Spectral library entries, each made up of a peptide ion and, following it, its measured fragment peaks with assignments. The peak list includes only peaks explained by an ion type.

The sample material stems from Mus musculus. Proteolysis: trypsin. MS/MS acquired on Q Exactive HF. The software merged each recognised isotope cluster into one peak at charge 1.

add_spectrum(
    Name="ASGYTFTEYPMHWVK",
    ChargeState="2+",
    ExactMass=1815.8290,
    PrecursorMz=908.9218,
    mz_array=np.array([129.102,130.085,136.076,147.112,159.075,159.090,198.087,216.097,246.180,304.129,322.139,351.167,366.158,379.161,432.258,462.198,480.208,529.223,552.237,569.318,651.305,797.411,960.476,1071.497,1089.512,1190.560,1337.635,1438.675]),
    intensity_array=np.array([0.16,0.14,0.96,0.25,0.09,0.18,0.38,0.14,0.11,0.17,0.18,0.42,0.24,0.08,0.32,0.15,0.12,0.13,0.36,0.40,0.31,1.00,0.44,0.10,0.17,0.61,0.32,0.23]),
    annotation=["y1-H2O+","y1-NH3+","immonium Y","y1+","b2+","immonium W","b3-H2O+","b3+","y2+","int(GYT-H2O)","int(GYT)","a4+","int(PMH)","b4+","y3+","b5-H2O+","b5+","int(YPMH)","int(PMHW)","y4+","int(PMHWV)","y6+","y7+","y8-H2O+","y8+","y9+","y10+","y11+"]
)
How sure: 99%

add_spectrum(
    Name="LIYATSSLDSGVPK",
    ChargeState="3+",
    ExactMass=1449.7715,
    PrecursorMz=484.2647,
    mz_array=np.array([129.102,130.086,136.075,147.112,199.180,226.154,227.174,244.165,318.143,336.153,390.239,400.253,487.286,602.313]),
    intensity_array=np.array([0.25,0.09,0.48,0.23,0.43,0.20,0.18,1.00,0.06,0.05,0.06,0.05,0.16,0.36]),
    annotation=["y1-H2O+","y1-NH3+","immonium Y","y1+","a2+","y2-H2O+","b2+","y2+","int(YAT-H2O)","int(YAT)","b3+","y4+","y5+","y6+"]
)
How sure: 99%

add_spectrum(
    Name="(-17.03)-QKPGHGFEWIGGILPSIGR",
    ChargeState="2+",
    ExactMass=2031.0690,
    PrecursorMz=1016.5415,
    mz_array=np.array([159.091,175.118,185.091,195.087,232.138,292.139,349.161,432.258,496.233,503.272,512.287,513.263,529.308,531.263,588.290,625.274,642.395,717.352,812.503,819.943,864.398,869.516,888.473,982.598,1050.482,1135.570,1163.572,1168.688,1297.723,1390.695,1444.794,1501.816,1503.775,1792.947,2032.072]),
    intensity_array=np.array([0.13,0.10,0.03,0.04,0.06,0.09,0.05,0.05,0.05,0.07,0.07,0.05,0.55,0.24,0.06,0.14,0.13,0.04,0.05,0.06,0.09,0.54,0.05,0.30,0.13,0.06,0.06,0.38,0.07,0.08,0.09,0.46,0.23,0.29,1.00]),
    annotation=["immonium W","y1+","int(PS)","int(GH)","y2+","int(PGH)","int(PGHG)","y4+","int(PGHGF)","a5+","y5-NH3+","b5-H2O+","y5+","b5+","b6+","int(PGHGFE)","y6+","b7-H2O+","y8+","y15++","b8+","y9+","y17-NH3++","y10+","b9+","a10+","b10+","y11+","y12+","b13+","y13+","y14+","b14+","y17+","parent+"]
)
How sure: 99%